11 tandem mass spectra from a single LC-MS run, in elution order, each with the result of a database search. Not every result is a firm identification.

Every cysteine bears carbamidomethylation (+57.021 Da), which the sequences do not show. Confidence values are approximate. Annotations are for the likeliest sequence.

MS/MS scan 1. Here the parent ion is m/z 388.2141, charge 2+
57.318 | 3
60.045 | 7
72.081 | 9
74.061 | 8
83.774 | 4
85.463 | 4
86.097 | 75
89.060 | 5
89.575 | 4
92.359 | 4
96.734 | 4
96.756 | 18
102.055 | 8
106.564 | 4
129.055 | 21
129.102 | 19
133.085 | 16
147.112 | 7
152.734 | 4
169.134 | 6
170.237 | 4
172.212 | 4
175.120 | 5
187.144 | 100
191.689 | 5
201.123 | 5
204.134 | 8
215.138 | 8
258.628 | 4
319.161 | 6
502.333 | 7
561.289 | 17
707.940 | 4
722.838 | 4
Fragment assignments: y1 +K at 147.112 | y2 +G at 204.134 | y3 +D at 319.161 | y5 +EL at 561.289 | b2 +TI at 215.138 | y1-18 at 129.102 | a1 at 74.061 | a2 at 187.144 | immonium L/I at 86.097 | immonium E at 102.055
Suggested sequence: TIELDGK (0.65); something else (0.35)

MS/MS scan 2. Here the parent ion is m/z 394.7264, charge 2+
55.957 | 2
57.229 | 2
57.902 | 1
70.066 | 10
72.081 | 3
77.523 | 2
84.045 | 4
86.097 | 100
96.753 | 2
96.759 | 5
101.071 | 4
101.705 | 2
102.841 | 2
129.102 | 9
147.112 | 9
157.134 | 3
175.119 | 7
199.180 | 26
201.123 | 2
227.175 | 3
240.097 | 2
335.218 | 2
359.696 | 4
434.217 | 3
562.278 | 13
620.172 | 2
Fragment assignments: -
Suggested sequence: not identified

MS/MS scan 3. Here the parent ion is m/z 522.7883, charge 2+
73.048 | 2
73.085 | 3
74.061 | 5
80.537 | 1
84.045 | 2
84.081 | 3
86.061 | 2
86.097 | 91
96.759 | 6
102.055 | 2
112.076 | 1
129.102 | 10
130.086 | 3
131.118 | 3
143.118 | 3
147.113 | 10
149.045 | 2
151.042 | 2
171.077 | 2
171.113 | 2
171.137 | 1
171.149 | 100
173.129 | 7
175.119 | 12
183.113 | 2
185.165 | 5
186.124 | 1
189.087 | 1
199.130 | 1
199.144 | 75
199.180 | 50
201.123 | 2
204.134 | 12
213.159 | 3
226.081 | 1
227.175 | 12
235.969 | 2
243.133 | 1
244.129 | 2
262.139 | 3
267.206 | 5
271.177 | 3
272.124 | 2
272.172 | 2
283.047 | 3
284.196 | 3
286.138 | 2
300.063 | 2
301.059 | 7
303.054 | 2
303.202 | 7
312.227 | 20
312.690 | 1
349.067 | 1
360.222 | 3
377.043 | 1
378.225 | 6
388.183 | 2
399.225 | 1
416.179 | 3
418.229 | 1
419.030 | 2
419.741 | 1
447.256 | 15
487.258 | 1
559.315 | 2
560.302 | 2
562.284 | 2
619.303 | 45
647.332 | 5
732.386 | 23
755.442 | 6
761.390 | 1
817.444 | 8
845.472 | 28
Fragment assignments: y1 +K at 147.113 | y2 +G at 204.134 | y3 +V at 303.202 | y7 at 732.386 | b2 +VV at 199.144 | y1-18 at 129.102 | y1-17 at 130.086 | y2-18 at 186.124 | a2 at 171.149 | int. LS-28 at 173.129 | int. LS-18 at 183.113 | int. LS at 201.123 | int. SVG at 244.129 | immonium K-17 at 84.081 | immonium L/I at 86.097
Suggested sequence: VVNDNLSVGK (0.55); something else (0.45)
Likely interfering peptide: VVLIGDSGVGK [z=2] - b3 at 312.227 | y4 at 360.222 | y5 at 447.256 | y6 at 562.284 | y7 at 619.303 | y9 at 845.472

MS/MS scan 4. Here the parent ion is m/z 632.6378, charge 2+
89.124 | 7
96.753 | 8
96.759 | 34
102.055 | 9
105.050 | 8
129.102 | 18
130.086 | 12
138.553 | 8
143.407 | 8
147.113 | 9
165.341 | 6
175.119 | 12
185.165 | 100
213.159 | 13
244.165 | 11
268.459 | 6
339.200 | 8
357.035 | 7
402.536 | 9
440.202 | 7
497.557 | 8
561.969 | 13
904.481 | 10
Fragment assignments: -
Suggested sequence: none found

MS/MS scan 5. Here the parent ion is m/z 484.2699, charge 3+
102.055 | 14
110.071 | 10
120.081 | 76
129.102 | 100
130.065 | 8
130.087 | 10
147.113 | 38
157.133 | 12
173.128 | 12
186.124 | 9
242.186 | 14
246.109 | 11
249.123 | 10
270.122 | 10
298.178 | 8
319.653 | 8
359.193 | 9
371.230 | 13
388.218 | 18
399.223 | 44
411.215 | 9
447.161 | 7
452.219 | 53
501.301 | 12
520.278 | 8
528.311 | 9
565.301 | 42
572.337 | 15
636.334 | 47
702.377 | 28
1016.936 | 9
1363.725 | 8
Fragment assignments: y1 +K at 147.113 | y4 +GM(ox)T at 452.219 | y5 +L at 565.301 | y6 +A at 636.334 | b3 +SGT at 246.109 | b4 +I at 359.193 | b7 +KQS at 702.377 | y1-18 at 129.102 | y1-17 at 130.087 | y4-64 at 388.218 | y5-64 at 501.301 | y6-64 at 572.337 | b8-18(2+) at 399.223 | int. IK at 242.186
Suggested sequence: SGTIKQSLALGM(ox)TK (0.98)

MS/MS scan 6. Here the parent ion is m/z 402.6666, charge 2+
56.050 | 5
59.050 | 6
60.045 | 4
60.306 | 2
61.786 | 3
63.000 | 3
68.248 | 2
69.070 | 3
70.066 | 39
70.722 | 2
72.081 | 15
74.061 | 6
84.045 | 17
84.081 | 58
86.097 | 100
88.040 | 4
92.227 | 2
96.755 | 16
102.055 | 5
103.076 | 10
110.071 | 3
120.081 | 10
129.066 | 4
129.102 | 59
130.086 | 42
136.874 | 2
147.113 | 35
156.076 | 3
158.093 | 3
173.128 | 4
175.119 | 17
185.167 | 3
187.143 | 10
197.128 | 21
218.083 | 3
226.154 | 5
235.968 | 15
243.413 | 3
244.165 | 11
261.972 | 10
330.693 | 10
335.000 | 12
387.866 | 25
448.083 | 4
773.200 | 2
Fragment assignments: -
Suggested sequence: no peptide assigned

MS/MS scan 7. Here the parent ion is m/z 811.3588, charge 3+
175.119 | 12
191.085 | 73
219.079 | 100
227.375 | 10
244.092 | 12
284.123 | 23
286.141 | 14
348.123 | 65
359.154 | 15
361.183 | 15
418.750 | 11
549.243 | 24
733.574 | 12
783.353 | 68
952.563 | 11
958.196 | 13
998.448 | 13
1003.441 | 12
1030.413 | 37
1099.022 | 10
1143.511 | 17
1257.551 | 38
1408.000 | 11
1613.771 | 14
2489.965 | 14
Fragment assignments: -
Suggested sequence: unknown

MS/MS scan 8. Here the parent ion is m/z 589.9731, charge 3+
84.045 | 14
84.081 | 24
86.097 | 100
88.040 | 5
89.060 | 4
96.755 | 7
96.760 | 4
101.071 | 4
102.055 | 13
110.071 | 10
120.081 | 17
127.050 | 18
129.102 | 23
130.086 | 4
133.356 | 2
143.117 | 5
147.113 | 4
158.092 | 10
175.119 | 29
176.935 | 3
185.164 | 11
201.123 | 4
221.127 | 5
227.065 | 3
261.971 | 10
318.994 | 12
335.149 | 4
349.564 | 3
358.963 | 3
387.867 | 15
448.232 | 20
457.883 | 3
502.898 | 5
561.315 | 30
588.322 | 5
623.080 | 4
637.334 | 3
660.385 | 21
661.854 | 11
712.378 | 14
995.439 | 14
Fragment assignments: y1 +R at 175.119 | y2 +C at 335.149 | y3 +I at 448.232 | y4 +I at 561.315 | y5 +V at 660.385 | b6 at 637.334 | b9 +NED at 995.439 | y1-17 at 158.092 | a2 at 143.117 | immonium E-18 at 84.045 | immonium L/I at 86.097 | immonium D at 88.040 | immonium E at 102.055 | immonium H at 110.071
Suggested sequence: GLLHSENEDIVIICR (0.98)

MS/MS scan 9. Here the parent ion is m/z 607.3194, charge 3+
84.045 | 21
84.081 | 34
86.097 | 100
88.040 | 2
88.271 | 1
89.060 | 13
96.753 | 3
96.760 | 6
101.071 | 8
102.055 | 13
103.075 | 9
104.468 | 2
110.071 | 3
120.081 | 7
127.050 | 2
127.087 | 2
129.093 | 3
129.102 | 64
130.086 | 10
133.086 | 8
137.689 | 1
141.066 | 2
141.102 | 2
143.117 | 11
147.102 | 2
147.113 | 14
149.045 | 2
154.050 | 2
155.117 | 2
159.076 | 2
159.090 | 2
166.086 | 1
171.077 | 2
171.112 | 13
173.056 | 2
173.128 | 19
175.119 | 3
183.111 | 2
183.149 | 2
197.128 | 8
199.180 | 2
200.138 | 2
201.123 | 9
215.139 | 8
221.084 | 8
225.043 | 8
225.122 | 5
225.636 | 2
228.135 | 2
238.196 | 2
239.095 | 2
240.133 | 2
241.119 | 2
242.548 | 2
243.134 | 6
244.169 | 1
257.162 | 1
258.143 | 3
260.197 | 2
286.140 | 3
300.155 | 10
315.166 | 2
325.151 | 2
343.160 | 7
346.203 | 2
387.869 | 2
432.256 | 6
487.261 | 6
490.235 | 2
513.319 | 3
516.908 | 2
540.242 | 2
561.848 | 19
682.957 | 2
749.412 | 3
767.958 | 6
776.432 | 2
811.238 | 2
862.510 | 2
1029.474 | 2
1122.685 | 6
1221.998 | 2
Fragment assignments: y1 +K at 147.113 | y2 +I at 260.197 | y6 at 749.412 | y7 +L at 862.510 | b2 +SL at 201.123 | b5(2+) +KDA at 258.143 | y1-18 at 129.102 | y1-17 at 130.086 | b2-18 at 183.111 | a2 at 173.128 | int. KDA at 315.166 | int. LND at 343.160 | immonium E-18 at 84.045 | immonium K-17 at 84.081 | immonium L/I at 86.097 | immonium D at 88.040 | immonium Q at 101.071 | immonium E at 102.055 | immonium F at 120.081
Suggested sequence: SLKDAQGEELNDLFIK (0.65); something else (0.35)

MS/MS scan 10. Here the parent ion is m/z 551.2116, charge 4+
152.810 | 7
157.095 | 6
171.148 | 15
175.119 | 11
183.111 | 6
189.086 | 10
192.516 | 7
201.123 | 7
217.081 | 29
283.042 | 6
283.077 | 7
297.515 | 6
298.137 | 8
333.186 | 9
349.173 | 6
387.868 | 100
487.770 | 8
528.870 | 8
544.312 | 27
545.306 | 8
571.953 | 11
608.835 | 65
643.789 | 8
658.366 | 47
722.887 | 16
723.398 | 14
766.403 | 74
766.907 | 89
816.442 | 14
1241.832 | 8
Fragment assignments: -
Suggested sequence: no reliable match

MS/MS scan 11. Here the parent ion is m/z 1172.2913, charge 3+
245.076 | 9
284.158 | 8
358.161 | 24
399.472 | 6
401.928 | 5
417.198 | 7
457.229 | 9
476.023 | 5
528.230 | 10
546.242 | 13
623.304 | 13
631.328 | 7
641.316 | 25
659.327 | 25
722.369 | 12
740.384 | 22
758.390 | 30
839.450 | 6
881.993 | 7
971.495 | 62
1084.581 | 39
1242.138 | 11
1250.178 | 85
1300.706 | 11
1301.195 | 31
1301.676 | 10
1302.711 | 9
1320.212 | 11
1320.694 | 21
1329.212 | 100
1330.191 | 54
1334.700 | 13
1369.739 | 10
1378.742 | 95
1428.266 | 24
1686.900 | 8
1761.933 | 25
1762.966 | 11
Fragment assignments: -
Suggested sequence: not identified

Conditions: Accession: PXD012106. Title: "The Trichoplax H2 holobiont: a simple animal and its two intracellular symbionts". Sample species: Trichoplax sp. H2. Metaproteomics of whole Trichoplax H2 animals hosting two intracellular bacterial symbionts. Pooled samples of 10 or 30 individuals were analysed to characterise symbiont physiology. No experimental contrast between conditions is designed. FASP digestion of pooled Trichoplax (10 or 30 animals), 0.8-3 ug peptide, nanoLC 75 cm C18 column with 460 min gradient, Q Exactive Plus. Sample details: material: whole animals. Digestion: trypsin. Ion dissociation was performed by HCD.